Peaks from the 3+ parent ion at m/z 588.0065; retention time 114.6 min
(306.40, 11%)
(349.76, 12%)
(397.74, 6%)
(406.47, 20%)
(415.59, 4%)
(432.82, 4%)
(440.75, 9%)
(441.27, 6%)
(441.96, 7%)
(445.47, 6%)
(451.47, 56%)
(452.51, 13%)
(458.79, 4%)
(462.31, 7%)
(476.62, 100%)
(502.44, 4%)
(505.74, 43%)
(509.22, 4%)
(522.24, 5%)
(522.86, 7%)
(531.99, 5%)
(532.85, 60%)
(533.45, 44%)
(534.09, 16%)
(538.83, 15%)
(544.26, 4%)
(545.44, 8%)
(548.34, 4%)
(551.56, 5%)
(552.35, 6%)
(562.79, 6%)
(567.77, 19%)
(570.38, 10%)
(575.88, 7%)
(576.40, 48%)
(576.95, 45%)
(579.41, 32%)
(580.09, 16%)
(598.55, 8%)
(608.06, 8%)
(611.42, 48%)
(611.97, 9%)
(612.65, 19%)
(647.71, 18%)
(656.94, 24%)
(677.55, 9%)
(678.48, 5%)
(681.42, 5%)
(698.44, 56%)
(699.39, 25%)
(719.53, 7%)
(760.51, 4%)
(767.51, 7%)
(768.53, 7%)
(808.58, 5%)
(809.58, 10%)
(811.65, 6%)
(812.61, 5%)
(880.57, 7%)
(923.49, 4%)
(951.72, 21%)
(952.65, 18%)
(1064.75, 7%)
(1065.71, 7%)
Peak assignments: {"451.47": "y1 +K(tmtpro)", "611.42": "y2 +C(cam)", "306.40": "y2^2", "698.44": "y3 +S", "349.76": "y3^2", "811.65": "y4 +L", "406.47": "y4^2", "767.51": "b4", "880.57": "b5 +L", "440.75": "b5^2", "951.72": "b6 +A", "476.62": "b6^2", "1064.75": "b7 +L", "532.85": "b7^2", "576.40": "b8^2 +S", "681.42": "y3-NH3", "452.51": "y1 13C", "699.39": "y3 13C"}
Potential peptides:
1) (tmtpro)-SFLDLALSC(cam)K(tmtpro) (99%)
Mass error: -0.9 ppm | Bond coverage: 6 of 9 | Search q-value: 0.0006 | Taxon: Mus musculus | Observed mass: 1760.998 Da

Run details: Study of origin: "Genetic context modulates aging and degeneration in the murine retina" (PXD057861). Sample from Mus musculus. The protein sample was treated with trypsin for digestion. Fragmentation was carried out by CID, with Orbitrap Eclipse as the instrument. Fragment tolerance: 0.5 m/z.